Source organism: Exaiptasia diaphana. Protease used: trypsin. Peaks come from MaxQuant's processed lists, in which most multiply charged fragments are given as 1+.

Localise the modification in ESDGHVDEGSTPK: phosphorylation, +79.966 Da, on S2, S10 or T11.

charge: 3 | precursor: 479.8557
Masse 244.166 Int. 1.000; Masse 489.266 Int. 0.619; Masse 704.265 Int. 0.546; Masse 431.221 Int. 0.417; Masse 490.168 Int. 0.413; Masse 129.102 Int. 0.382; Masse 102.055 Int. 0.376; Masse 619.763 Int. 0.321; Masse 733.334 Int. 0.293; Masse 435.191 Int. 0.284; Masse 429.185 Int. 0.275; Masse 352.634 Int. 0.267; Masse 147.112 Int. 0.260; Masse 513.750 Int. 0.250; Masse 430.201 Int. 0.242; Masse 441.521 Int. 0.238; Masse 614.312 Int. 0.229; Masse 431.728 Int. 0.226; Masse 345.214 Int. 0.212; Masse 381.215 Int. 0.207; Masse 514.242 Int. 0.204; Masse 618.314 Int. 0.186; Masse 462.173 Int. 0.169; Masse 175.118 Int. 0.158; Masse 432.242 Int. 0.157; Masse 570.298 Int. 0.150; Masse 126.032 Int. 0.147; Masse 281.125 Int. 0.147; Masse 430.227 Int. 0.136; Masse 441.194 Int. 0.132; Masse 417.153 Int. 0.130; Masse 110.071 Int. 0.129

ion(s): y5 at 489.266, y10(2+) at 513.750 and y7 at 733.334 | fits: S2 | does not fit: S10. The evidence from y5 at 489.266, y10(2+) at 513.750 and y7 at 733.334 fits S2 and not T11. It sits on S2: ES(+79.97)DGHVDEGSTPK.

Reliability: very high
Marked peaks: 102.055 (a1), 110.071 (Imm-H), 129.102 (y1-H2O), 147.112 (y1), 244.166 (y2), 345.214 (y3), 432.242 (y4), 489.266 (y5), 513.750 (y10(2+)), 618.314 (y6), 733.334 (y7)